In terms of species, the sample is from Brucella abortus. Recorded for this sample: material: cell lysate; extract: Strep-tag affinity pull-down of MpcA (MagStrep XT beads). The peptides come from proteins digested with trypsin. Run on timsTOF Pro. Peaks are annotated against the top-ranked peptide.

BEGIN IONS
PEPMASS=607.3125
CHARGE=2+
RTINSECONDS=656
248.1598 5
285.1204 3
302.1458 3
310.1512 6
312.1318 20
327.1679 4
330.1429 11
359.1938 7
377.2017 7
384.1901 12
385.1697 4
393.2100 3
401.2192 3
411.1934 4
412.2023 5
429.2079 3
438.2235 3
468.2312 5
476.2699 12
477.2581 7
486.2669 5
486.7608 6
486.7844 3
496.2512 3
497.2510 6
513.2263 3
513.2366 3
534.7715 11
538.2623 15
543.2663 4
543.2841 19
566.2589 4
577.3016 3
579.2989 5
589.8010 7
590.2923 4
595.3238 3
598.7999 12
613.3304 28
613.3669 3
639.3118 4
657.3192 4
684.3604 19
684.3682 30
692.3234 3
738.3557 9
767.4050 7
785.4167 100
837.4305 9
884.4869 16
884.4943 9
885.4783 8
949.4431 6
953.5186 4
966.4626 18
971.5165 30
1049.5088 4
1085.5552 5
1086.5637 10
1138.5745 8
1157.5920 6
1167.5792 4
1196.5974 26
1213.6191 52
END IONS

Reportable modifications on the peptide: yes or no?
No, nothing to report.

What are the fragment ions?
[(248.1598, "y2 +TK"), (377.2017, "y3 +E"), (476.2699, "y4 +V"), (613.3304, "y5 +H"), (684.3682, "y6 +A"), (785.4167, "y7 +T"), (393.2100, "y7²⁺"), (884.4869, "y8 +V"), (971.5165, "y9 +S"), (486.2669, "y9²⁺"), (1085.5552, "y10 +N"), (543.2841, "y10²⁺"), (330.1429, "b4"), (429.2079, "b5 +V"), (738.3557, "b8 +TAH"), (837.4305, "b9 +V"), (966.4626, "b10 +E"), (359.1938, "y3-H2O"), (595.3238, "y5-H2O"), (767.4050, "y7-H2O"), (953.5186, "y9-H2O"), (477.2581, "y9-H2O²⁺"), (534.7715, "y10-NH3²⁺"), (1138.5745, "y11-H2O"), (312.1318, "b4-H2O"), (411.1934, "b5-H2O"), (513.2263, "b6-NH3"), (949.4431, "b10-NH3"), (1049.5088, "b11-H2O"), (302.1458, "a4"), (598.7999, "parent-NH3²⁺"), (1213.6191, "parent"), (310.1512, "int. TAH")]

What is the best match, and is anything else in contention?
1. GANSVTAHVETK [secure, 99%]

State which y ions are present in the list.
y2, y3, y4, y5, y6, y7, y8, y9 and y10.

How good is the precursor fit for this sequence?
The deviation from the calculated m/z of 607.3122 is +0.5 ppm.

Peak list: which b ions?
b4, b5, b8, b9 and b10.

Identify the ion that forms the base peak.
Assignment for m/z 785.4167: y7, i.e. the last 7 residues (TAHVETK), charge 1+.